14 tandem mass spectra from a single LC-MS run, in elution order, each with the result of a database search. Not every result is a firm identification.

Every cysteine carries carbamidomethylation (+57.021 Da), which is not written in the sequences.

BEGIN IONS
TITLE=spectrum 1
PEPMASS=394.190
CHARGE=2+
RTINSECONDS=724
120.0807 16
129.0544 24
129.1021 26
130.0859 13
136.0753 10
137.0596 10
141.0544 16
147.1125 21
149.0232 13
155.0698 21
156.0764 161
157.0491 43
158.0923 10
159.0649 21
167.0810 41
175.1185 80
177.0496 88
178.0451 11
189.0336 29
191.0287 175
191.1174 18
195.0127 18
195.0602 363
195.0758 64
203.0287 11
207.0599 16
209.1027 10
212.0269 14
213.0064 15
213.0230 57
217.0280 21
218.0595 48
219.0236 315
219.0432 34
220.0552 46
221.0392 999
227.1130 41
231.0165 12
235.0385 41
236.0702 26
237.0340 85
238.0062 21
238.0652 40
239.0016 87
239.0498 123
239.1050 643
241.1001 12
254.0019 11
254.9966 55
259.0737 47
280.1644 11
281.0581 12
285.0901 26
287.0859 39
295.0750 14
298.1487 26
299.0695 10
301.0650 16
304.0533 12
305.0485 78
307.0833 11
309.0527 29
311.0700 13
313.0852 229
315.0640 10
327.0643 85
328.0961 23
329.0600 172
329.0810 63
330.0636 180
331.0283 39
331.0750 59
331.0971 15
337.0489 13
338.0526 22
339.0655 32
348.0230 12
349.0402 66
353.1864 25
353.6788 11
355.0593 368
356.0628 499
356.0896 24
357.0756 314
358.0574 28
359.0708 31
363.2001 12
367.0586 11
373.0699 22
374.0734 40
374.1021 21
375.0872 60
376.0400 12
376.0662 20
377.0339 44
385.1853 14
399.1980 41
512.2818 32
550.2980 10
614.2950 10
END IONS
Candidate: QM(+15.99)LTAAH 80%
Peak identities: 156.0764 -> y(1), 209.1027 -> y(2)-H2O, 227.1130 -> y(2), 259.0737 -> b(2)-NH3, 298.1487 -> y(3), 385.1853 -> precursor-H2O²⁺, 399.1980 -> y(4), 512.2818 -> y(5), 614.2950 -> b(6)-H2O

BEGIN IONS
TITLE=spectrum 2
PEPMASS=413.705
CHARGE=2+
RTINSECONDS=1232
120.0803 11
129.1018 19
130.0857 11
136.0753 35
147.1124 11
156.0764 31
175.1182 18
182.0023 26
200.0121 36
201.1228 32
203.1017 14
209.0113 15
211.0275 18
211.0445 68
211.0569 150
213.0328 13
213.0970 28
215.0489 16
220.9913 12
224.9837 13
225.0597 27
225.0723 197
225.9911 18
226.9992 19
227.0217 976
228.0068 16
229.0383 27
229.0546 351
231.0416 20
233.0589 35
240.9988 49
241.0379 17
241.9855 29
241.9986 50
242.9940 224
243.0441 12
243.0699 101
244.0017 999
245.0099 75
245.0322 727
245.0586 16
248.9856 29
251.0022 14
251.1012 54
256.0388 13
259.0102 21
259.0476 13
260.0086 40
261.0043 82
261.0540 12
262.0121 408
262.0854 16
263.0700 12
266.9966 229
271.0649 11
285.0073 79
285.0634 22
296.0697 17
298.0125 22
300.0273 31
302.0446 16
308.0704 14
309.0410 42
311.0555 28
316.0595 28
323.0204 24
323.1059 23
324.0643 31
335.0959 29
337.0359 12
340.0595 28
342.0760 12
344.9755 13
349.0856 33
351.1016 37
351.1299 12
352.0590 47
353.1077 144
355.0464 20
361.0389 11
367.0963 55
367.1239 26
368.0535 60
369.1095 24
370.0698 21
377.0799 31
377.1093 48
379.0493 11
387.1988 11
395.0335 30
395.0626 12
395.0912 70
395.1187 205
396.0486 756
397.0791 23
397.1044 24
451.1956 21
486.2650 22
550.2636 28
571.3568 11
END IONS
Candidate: unknown

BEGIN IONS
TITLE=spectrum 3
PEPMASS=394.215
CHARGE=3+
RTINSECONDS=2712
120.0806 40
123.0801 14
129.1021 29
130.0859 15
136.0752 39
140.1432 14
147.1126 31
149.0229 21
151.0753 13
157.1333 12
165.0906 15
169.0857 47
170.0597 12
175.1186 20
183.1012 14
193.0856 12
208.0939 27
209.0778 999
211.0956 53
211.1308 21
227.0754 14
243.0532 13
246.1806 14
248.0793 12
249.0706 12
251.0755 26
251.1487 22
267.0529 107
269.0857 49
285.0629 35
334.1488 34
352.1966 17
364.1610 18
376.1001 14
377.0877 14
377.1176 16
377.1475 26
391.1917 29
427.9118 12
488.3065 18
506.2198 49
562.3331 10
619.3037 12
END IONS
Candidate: IHTPLLDSER 85%
Modifications: none; Intensity explained: 8%; Cleavages seen: 6 of 9; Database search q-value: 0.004; Protein match: Receptor-interacting serine/threonine-protein kinase 2 (RIPK2, O43353); Protein positions: 51-60; Species: Homo sapiens; Residues the ladder does not order: I1-H2, P4-L5, S8-E9
Peak identities: 175.1186 -> y(1), 251.1487 -> b(2), 352.1966 -> b(3), 391.1917 -> y(3), 506.2198 -> y(4), 562.3331 -> b(5), 619.3037 -> y(5)

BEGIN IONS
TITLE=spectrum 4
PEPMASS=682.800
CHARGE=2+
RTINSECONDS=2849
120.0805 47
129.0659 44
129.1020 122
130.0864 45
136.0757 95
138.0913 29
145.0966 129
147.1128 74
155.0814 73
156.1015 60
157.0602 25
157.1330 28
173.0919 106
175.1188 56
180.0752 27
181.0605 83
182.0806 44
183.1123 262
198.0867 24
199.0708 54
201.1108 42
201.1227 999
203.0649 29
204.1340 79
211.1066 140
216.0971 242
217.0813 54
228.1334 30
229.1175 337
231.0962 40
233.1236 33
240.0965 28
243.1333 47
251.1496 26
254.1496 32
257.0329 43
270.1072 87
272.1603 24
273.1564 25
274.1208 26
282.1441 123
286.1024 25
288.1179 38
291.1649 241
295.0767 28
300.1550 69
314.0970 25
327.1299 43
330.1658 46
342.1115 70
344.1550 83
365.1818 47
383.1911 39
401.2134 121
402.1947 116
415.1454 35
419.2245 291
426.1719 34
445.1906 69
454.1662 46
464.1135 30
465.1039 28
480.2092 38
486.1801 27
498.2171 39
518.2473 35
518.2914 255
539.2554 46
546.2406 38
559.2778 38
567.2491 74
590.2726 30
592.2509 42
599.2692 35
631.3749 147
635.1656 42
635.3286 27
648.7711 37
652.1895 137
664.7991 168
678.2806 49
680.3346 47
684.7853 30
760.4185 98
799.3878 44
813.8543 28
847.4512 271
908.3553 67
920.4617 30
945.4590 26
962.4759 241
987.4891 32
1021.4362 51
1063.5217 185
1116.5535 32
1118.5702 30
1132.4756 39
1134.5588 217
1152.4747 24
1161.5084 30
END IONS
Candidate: SQQLSNDHICY 80%
Peak identities: 136.0757 -> immonium Y, 182.0806 -> y(1), 198.0867 -> b(2)-H2O, 199.0708 -> b(2)-NH3, 216.0971 -> b(2), 327.1299 -> b(3)-NH3, 342.1115 -> y(2), 344.1550 -> b(3), 592.2509 -> y(4), 908.3553 -> y(7), 1021.4362 -> y(8), 1132.4756 -> y(9)-NH3

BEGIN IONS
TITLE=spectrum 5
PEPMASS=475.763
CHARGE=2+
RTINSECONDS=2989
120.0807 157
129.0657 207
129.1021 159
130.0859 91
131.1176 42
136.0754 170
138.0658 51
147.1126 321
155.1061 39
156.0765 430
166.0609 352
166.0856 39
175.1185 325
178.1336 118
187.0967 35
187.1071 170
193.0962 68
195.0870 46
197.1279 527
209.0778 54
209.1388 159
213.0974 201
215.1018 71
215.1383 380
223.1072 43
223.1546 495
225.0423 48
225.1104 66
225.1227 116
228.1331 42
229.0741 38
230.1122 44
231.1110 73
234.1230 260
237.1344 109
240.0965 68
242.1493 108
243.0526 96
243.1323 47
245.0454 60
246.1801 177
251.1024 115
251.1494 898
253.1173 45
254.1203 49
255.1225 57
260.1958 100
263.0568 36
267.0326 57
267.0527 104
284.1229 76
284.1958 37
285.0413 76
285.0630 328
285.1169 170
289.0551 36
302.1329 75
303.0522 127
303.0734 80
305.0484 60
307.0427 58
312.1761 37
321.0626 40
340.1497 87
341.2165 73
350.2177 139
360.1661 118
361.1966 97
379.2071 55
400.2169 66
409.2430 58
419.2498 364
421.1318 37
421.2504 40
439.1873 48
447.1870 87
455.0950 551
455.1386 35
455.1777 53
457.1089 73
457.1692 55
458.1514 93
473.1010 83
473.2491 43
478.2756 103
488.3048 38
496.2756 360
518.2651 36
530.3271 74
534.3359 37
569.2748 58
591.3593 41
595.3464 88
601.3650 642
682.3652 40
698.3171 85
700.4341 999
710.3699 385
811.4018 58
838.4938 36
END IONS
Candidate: HLQVIFGH 99%
Modifications: none; Intensity explained: 19%; Cleavages seen: 6 of 7; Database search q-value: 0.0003; Residues the ladder does not order: H1-L2
Peak identities: 120.0807 -> immonium F, 138.0658 -> y(1)-H2O, 156.0765 -> y(1), 195.0870 -> y(2)-H2O, 213.0974 -> y(2), 223.1546 -> a(2), 251.1494 -> b(2), 360.1661 -> y(3), 361.1966 -> b(3)-H2O, 379.2071 -> b(3), 473.2491 -> y(4), 478.2756 -> b(4), 591.3593 -> b(5)

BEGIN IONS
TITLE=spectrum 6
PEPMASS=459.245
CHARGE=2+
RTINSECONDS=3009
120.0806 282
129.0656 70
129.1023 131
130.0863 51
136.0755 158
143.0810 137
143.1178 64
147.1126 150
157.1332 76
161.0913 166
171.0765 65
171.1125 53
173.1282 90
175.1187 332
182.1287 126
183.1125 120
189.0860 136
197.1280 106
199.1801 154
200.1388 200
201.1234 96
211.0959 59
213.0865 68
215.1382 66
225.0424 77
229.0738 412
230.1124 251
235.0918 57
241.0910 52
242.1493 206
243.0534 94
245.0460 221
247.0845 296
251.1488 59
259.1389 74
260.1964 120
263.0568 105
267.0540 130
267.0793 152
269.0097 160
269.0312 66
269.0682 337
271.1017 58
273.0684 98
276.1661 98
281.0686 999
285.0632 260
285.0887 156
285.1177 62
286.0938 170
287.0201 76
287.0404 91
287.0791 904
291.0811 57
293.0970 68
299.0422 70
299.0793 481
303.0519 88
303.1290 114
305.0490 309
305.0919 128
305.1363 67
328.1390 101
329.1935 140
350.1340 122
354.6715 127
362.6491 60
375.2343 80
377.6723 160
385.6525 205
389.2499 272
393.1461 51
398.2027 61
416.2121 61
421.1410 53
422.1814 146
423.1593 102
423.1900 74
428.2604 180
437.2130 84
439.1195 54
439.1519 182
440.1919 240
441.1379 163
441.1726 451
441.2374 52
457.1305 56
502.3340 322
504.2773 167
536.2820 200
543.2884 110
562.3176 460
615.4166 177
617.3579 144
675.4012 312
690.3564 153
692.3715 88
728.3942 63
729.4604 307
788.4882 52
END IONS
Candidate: QVFDVGPR 80%
Peak identities: 120.0806 -> immonium F, 175.1187 -> y(1), 200.1388 -> a(2), 329.1935 -> y(3), 428.2604 -> y(4), 543.2884 -> y(5), 690.3564 -> y(6)

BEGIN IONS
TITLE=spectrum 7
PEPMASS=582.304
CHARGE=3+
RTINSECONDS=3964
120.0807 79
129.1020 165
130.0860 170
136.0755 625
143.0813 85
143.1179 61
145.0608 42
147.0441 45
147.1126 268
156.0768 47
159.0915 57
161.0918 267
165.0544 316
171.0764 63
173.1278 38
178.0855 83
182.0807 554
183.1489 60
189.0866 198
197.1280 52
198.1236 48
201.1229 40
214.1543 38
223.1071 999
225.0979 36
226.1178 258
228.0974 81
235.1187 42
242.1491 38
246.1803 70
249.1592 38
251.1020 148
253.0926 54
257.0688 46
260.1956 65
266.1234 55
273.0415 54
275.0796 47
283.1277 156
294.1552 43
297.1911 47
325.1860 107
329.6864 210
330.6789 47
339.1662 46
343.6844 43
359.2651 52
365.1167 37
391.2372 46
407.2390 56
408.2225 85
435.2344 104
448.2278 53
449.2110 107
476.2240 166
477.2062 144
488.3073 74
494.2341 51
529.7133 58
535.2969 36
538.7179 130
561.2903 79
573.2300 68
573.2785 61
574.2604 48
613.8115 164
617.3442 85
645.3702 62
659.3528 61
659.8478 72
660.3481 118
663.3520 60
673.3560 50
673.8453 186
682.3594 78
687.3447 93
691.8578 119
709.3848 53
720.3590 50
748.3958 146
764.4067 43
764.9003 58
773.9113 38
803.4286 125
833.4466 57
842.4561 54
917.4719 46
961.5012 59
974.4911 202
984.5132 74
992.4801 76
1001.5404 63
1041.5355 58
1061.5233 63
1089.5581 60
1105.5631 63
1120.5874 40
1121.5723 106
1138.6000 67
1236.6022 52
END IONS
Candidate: QLDHPLPTVHPQVTY 99%
Modifications: none; Intensity explained: 31%; Cleavages seen: 8 of 14; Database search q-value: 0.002; Protein match: Serine/threonine-protein kinase mTOR (MTOR, P42345); Protein positions: 1684-1698; Species: Homo sapiens; Residues the ladder does not order: Q1-L2, D3-H4, P5-L6, P7-V9, P11-Q12
Peak identities: 136.0755 -> immonium Y, 182.0807 -> y(1), 214.1543 -> a(2), 242.1491 -> b(2), 283.1277 -> y(2), 325.1860 -> int PQV, 339.1662 -> b(3)-H2O, 343.6844 -> b(6)-H2O²⁺, 435.2344 -> int PTVH, 476.2240 -> b(4)-H2O, 477.2062 -> b(4)-NH3, 494.2341 -> b(4), 561.2903 -> b(10)-NH3²⁺, 573.2785 -> b(5)-H2O, 574.2604 -> b(5)-NH3, 645.3702 -> int PLPTVH, 660.3481 -> int PTVHPQ, 673.3560 -> b(12)-H2O²⁺, 673.8453 -> b(12)-NH3²⁺, 682.3594 -> b(12)²⁺, 687.3447 -> b(6)-NH3, 984.5132 -> b(9)-NH3, 1001.5404 -> b(9), 1041.5355 -> y(9), 1120.5874 -> b(10)-H2O, 1121.5723 -> b(10)-NH3, 1138.6000 -> b(10)

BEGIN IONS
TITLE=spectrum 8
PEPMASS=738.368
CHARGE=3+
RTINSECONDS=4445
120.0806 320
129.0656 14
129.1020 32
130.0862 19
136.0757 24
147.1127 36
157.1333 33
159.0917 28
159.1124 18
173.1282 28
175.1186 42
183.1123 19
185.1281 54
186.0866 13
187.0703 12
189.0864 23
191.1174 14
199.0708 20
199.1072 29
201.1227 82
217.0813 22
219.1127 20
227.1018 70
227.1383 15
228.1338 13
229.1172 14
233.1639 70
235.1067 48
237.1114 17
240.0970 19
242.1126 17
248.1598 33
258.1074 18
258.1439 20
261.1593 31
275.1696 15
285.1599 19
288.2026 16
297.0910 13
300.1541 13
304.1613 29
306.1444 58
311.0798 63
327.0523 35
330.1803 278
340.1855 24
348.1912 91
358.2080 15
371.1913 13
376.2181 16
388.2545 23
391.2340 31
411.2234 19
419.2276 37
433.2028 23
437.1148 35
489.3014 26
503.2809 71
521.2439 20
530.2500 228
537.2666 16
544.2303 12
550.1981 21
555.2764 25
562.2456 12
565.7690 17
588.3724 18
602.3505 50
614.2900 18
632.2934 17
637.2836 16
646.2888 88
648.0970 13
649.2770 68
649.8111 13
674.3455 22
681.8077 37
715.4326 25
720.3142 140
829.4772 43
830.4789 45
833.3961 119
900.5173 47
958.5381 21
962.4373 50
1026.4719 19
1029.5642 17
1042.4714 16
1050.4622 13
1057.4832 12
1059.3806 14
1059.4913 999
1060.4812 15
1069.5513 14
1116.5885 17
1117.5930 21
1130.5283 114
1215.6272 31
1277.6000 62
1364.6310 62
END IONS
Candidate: IAEGPSPTSEGASEANLVDLQK 90%
Modifications: none; Intensity explained: 13%; Cleavages seen: 14 of 21; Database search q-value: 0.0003; Protein match: Dual specificity mitogen-activated protein kinase kinase 2 (MAP2K2, P36507); Protein positions: 18-39; Species: Homo sapiens; Residues the ladder does not order: I1-A2, E3-G4, P5-S6, P7-G11
Peak identities: 129.1020 -> y(1)-H2O, 130.0862 -> y(1)-NH3, 147.1127 -> y(1), 157.1333 -> a(2), 185.1281 -> b(2), 258.1439 -> y(2)-NH3, 275.1696 -> y(2), 371.1913 -> b(4), 388.2545 -> y(3), 503.2809 -> y(4), 537.2666 -> b(6)-H2O, 555.2764 -> b(6), 602.3505 -> y(5), 715.4326 -> y(6), 829.4772 -> y(7), 830.4789 -> y(7) isotope, 900.5173 -> y(8), 1026.4719 -> b(11), 1029.5642 -> y(9), 1116.5885 -> y(10), 1117.5930 -> y(10) isotope

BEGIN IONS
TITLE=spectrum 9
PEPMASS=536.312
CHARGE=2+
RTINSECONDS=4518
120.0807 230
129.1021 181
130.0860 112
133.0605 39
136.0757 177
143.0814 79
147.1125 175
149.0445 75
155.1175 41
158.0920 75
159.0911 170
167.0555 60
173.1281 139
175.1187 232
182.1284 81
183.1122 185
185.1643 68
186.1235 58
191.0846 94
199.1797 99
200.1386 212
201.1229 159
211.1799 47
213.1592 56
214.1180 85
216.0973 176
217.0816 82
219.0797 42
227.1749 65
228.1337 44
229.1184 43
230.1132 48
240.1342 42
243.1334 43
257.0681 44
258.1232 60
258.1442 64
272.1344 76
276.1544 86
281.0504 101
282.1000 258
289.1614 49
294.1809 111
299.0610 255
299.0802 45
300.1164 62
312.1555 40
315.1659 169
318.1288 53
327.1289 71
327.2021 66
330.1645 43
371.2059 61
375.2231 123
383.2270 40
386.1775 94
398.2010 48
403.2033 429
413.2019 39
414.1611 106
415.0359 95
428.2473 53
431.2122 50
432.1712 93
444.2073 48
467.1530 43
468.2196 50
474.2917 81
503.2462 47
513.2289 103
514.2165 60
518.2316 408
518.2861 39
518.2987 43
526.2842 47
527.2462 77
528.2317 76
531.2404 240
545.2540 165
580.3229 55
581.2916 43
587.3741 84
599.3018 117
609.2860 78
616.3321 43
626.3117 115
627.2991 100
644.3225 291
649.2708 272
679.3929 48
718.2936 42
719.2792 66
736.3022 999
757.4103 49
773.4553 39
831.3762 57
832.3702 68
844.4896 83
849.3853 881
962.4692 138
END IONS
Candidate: QVAWLVVEK 90%
Modifications: none; Intensity explained: 14%; Cleavages seen: 7 of 8; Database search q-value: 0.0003; Protein match: Mitogen-activated protein kinase kinase kinase 20 (MAP3K20, Q9NYL2); Protein positions: 213-221; Species: Homo sapiens; Residues the ladder does not order: Q1-V2
Peak identities: 129.1021 -> y(1)-H2O, 130.0860 -> y(1)-NH3, 147.1125 -> y(1), 159.0911 -> immonium W, 200.1386 -> a(2), 228.1337 -> b(2), 258.1442 -> y(2)-H2O, 276.1544 -> y(2), 375.2231 -> y(3), 468.2196 -> b(4)-NH3, 474.2917 -> y(4), 580.3229 -> b(5)-H2O, 587.3741 -> y(5), 679.3929 -> b(6)-H2O, 773.4553 -> y(6), 844.4896 -> y(7)

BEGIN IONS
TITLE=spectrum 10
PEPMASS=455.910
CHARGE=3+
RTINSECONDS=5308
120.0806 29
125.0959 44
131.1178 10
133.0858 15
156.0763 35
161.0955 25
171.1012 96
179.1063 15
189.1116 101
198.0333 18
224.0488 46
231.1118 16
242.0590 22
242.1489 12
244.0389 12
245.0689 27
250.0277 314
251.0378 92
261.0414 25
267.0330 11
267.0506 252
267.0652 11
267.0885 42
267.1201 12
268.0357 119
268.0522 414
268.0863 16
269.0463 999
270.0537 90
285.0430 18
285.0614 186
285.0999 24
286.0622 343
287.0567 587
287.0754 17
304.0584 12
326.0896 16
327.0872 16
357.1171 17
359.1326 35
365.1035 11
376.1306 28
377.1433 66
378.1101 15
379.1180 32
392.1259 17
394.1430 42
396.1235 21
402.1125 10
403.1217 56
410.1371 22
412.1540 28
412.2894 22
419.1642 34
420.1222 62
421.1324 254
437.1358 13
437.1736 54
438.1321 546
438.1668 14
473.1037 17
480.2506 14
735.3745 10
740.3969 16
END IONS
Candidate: no confident match

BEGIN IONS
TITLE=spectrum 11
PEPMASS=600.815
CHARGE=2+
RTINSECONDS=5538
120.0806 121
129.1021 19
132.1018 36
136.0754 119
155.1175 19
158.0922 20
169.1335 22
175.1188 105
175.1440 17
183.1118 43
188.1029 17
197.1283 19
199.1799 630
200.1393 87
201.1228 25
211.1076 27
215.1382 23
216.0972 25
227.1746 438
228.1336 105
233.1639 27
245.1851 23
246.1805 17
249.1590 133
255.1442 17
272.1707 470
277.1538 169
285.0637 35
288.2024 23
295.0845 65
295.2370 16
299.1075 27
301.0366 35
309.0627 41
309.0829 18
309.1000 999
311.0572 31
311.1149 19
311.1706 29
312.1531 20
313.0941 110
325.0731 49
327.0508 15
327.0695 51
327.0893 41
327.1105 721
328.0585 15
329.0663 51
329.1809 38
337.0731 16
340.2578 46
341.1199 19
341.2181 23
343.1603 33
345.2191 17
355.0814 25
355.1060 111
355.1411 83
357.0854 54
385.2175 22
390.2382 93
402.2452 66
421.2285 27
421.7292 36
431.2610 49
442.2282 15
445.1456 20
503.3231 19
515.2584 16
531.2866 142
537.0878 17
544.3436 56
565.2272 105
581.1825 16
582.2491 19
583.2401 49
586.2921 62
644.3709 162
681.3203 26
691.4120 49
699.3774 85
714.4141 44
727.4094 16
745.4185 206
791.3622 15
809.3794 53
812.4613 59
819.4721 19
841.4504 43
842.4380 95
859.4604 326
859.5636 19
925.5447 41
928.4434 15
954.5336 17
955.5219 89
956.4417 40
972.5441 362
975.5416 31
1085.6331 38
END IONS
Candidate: LTDDHVQFLI 70%
Peak identities: 120.0806 -> immonium F, 132.1018 -> y(1), 197.1283 -> b(2)-H2O, 215.1382 -> b(2), 227.1746 -> y(2)-H2O, 245.1851 -> y(2), 312.1531 -> b(3)-H2O, 582.2491 -> b(5), 681.3203 -> b(6), 791.3622 -> b(7)-H2O, 809.3794 -> b(7), 928.4434 -> a(8), 956.4417 -> b(8)

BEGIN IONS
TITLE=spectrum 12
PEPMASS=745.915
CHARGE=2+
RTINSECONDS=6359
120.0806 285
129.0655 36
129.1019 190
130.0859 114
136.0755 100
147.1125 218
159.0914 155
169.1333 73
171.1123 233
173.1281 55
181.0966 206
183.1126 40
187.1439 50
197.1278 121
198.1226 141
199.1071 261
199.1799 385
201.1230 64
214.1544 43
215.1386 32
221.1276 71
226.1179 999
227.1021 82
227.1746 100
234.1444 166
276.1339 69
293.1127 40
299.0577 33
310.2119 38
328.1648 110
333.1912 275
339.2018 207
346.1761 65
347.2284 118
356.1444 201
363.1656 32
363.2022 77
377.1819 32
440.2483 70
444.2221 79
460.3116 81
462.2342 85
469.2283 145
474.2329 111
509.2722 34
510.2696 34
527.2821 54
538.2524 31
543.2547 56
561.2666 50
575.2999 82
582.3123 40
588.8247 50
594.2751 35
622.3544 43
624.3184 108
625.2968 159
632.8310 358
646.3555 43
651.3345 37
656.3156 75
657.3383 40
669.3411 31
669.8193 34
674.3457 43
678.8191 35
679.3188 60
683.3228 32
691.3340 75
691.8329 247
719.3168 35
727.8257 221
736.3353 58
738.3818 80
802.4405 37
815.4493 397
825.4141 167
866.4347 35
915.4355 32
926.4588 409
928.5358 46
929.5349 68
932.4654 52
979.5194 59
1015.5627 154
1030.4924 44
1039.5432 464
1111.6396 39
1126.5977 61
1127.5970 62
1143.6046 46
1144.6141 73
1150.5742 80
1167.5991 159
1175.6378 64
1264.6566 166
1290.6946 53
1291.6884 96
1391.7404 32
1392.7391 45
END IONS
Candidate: LIPQITSIYEWK 99%
Modifications: none; Intensity explained: 38%; Cleavages seen: 10 of 11; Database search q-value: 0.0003; Protein match: Protein CutA (CUTA, O60888); Protein positions: 99-110; Species: Homo sapiens; Residues the ladder does not order: none
Peak identities: 129.1019 -> y(1)-H2O, 130.0859 -> y(1)-NH3, 136.0755 -> immonium Y, 147.1125 -> y(1), 159.0914 -> immonium W, 199.1799 -> a(2), 227.1746 -> b(2), 333.1912 -> y(2), 339.2018 -> int IPQ, 440.2483 -> int PQIT, 444.2221 -> y(3)-H2O, 462.2342 -> y(3), 527.2821 -> int PQITS, 575.2999 -> y(9)-H2O²⁺, 624.3184 -> y(10)-NH3²⁺, 625.2968 -> y(4), 632.8310 -> y(10)²⁺, 738.3818 -> y(5), 825.4141 -> y(6), 926.4588 -> y(7), 1039.5432 -> y(8), 1150.5742 -> y(9)-NH3, 1167.5991 -> y(9), 1264.6566 -> y(10)

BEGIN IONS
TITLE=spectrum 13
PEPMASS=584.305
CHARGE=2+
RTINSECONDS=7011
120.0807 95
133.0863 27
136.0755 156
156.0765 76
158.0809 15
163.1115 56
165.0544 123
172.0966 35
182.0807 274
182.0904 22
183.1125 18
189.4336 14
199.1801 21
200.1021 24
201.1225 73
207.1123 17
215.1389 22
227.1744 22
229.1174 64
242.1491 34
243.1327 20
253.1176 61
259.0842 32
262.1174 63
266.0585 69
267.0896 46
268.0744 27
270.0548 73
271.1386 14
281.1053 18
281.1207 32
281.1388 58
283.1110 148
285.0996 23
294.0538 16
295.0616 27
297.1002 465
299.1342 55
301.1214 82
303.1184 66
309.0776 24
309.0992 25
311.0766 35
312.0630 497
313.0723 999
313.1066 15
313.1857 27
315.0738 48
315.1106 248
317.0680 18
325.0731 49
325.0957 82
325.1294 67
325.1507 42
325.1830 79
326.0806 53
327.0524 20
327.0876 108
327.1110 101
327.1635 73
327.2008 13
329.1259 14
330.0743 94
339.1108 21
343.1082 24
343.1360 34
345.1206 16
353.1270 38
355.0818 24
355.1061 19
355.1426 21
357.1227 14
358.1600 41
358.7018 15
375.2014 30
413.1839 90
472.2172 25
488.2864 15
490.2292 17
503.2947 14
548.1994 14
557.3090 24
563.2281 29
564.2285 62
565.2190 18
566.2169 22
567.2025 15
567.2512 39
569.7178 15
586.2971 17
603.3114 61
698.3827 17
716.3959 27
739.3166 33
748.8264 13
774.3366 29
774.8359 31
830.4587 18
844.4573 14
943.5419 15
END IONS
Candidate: EVFNILQAAY 90%
Modifications: none; Intensity explained: 14%; Cleavages seen: 7 of 9; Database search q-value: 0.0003; Protein match: Hepatocyte growth factor receptor (MET, P08581); Protein positions: 312-321; Species: Homo sapiens; Residues the ladder does not order: E1-V2, F3-N4
Peak identities: 120.0807 -> immonium F, 136.0755 -> immonium Y, 182.0807 -> y(1), 201.1225 -> a(2), 229.1174 -> b(2), 253.1176 -> y(2), 472.2172 -> b(4)-H2O, 490.2292 -> b(4), 603.3114 -> b(5), 698.3827 -> b(6)-H2O, 716.3959 -> b(6), 844.4573 -> b(7)

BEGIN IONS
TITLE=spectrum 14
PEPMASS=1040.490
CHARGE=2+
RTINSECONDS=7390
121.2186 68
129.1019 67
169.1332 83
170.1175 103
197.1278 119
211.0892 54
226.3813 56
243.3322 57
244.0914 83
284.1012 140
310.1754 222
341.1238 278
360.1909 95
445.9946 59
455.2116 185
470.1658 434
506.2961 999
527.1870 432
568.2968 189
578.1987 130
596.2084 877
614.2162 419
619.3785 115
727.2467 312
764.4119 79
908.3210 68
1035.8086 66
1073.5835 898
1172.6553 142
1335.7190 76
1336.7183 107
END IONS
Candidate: WD(-18.01)GEGSMYVPEDLLPVYK 85%
Modifications: dehydration on D2; Intensity explained: 90%; Cleavages seen: 11 of 17; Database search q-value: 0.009; Protein match: Pyridoxal kinase (PDXK, O00764); Protein positions: 120-137; Species: Homo sapiens; Residues the ladder does not order: W1-D2, P10-L13, P15-V16, Y17-K18
Peak identities: 129.1019 -> y(1)-H2O, 169.1332 -> int VP-CO, 197.1278 -> int VP, 244.0914 -> int GEG, 284.1012 -> b(2), 310.1754 -> y(2), 341.1238 -> b(3), 360.1909 -> int YVP, 455.2116 -> int PEDL, 470.1658 -> b(4), 506.2961 -> y(4), 527.1870 -> b(5), 568.2968 -> int PEDLL, 596.2084 -> b(6)-H2O, 614.2162 -> b(6), 619.3785 -> y(5), 727.2467 -> b(7)-H2O, 908.3210 -> b(8), 1073.5835 -> y(9), 1172.6553 -> y(10), 1335.7190 -> y(11), 1336.7183 -> y(11) isotope

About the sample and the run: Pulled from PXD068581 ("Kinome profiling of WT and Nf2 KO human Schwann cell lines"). Species: Homo sapiens. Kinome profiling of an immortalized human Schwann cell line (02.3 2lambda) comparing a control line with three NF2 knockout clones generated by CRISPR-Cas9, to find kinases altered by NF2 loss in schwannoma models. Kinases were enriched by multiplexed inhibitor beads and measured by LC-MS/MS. Cell lysates (1 mg protein) enriched on multiplexed kinase inhibitor beads (MIB), eluted, reduced, alkylated, trypsin digested, desalted; nanoLC C18 120-min gradient, Orbitrap data-dependent HCD MS/MS. The sample was digested using trypsin. These are HCD spectra acquired on Q Exactive HF.